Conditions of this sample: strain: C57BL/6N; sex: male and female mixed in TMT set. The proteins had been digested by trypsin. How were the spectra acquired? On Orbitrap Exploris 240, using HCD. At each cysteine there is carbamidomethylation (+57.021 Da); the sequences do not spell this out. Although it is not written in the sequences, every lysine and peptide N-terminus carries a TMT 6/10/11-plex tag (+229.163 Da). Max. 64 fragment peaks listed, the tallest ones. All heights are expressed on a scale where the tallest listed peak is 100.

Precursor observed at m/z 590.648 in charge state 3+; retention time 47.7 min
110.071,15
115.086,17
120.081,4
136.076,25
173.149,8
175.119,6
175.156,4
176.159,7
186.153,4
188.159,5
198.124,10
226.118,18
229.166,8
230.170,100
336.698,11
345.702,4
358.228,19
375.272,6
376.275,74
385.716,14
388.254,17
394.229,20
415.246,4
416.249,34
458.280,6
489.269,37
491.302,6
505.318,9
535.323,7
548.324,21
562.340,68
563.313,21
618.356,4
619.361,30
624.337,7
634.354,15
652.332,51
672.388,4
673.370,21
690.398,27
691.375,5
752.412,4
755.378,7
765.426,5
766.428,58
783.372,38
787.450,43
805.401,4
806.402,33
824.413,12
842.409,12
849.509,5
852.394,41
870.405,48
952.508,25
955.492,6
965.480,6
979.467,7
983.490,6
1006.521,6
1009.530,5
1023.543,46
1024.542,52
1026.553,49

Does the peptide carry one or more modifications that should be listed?
No, none to report.

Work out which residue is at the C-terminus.
That is lysine (K).

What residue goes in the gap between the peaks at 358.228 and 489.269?
A gap of 131.041 fits methionine (M), residue mass 131.040.

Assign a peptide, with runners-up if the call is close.
QMYMSLPQGEK (confidence 99%)

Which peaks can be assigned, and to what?
imm(Y) 136.076
internal-PQ-CO 198.124
internal-PQ 226.118
tag ion 230.170
y4-H2O^2+ 336.698
y4^2+ 345.702
b1 358.228
y1 376.275
y5-NH3^2+ 385.716
y5^2+ 394.229
b2 489.269
y2 505.318
y3 562.340
a3 624.337
b3 652.332
y4-H2O 672.388
y4-NH3 673.370
y4 690.398
a4 755.378
b4 783.372
y5 787.450
a5 842.409
b5-H2O 852.394
b5 870.405
a6 955.492
b6-H2O 965.480
b6 983.490

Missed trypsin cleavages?
No missed cleavages.

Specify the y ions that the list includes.
y1, y2, y3, y4 and y5.

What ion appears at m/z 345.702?
At m/z 345.702: y4^2+, corresponding to the last 4 residues (QGEK), charge 2+.

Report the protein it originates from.
Glutamine synthetase (Glul, P15105), residues 15 to 25 (not unique: other genes encoding it, 2).